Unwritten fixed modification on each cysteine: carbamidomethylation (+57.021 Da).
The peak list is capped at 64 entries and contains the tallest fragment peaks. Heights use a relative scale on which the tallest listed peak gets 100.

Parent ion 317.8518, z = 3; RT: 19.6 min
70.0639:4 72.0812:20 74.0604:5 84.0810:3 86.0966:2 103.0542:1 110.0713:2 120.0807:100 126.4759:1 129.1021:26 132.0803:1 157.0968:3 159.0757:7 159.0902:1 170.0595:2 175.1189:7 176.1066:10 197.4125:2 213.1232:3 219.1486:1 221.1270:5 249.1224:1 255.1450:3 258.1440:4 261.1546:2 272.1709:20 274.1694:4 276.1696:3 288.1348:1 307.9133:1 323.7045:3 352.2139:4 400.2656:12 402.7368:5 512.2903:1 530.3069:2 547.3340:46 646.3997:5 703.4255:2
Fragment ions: 175.1189 y1+ | 272.1709 y2+ | 400.2656 y3+ | 547.3340 y4+ | 274.1694 y4++ | 646.3997 y5+ | 323.7045 y5++ | 703.4255 y6+ | 352.2139 y6++ | 402.7368 y7++ | 249.1224 b2+ | 255.1450 y2-NH3+ | 530.3069 y4-NH3+ | 288.1348 b3-H2O+ | 221.1270 a2+ | 129.1021 GV-CO internal | 157.0968 GV internal | 159.0757 TG internal | 258.1440 TGV internal | 276.1696 FK internal | 70.0639 imm(P) | 72.0812 imm(V) | 74.0604 imm(T) | 84.0810 imm(K-NH3) | 120.0807 imm(F)
Best match: FTGVFKPR
Certainty: 99%
Modifications: none
Theoretical neutral mass: 950.5338 Da
Intensity explained: 90%
Organism: Sordaria macrospora
Precursor neutral mass: 950.534 Da
Stretches of unproven order: none

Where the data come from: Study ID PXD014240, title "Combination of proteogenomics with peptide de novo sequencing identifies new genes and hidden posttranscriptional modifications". Species sampled: Sordaria macrospora. The sample: strain: R19027 (wild type); genotype: wild type; genome: PRJNA391581; material: mycelium; time: 7 days; medium: BMM liquid medium; method: trypsin digestion, pH 8. Protease used: trypsin.